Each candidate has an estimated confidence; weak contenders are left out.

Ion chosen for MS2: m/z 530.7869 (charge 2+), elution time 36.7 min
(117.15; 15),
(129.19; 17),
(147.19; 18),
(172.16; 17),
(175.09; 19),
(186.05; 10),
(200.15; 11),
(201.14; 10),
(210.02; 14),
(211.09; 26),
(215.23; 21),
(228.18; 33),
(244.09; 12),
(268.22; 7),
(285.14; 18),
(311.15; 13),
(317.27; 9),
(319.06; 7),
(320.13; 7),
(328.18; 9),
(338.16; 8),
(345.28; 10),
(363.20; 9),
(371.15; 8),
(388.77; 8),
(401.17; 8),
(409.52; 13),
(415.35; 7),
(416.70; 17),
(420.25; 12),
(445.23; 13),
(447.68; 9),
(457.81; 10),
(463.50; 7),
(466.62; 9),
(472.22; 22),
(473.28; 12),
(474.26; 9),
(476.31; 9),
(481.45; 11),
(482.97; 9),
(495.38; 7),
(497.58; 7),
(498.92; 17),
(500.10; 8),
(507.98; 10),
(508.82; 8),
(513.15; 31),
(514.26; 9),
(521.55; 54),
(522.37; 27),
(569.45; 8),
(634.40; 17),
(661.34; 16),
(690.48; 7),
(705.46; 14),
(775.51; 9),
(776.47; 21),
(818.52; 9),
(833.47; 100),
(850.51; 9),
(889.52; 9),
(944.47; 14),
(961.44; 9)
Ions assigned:
m/z 129.19: y(1)-H2O
m/z 147.19: y(1)
m/z 200.15: a(2)
m/z 211.09: b(2)-NH3
m/z 228.18: b(2)
m/z 268.22: b(3)-NH3
m/z 285.14: b(3)
m/z 328.18: a(4)
m/z 338.16: b(4)-H2O
m/z 363.20: y(3)
m/z 388.77: y(8) 2+
m/z 420.25: y(4)
m/z 481.45: y(10) 2+
m/z 634.40: y(6)
m/z 705.46: y(7)
m/z 776.47: y(8)
m/z 833.47: y(9)
m/z 944.47: y(10)-NH3
m/z 961.44: y(10)
Call: VQGAALTGSEK (confidence 0.99)
PTMs: none; Molecular formula: C44H77N13O17; Precursor error: +3.0 ppm; Share of listed intensity explained: 39%; Precursor neutral mass: 1059.559 Da; Order not fixed by the main ion series: L6-T7, S9-E10

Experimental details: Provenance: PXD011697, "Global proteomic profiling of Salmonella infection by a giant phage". Sample: Salmonella phage SPN3US. The sample: material: cells; medium: M9CA medium with glucose. Proteins were cut into peptides with trypsin. Data acquired on Orbitrap Fusion Lumos. Expect fragment mass errors of up to 0.5 m/z.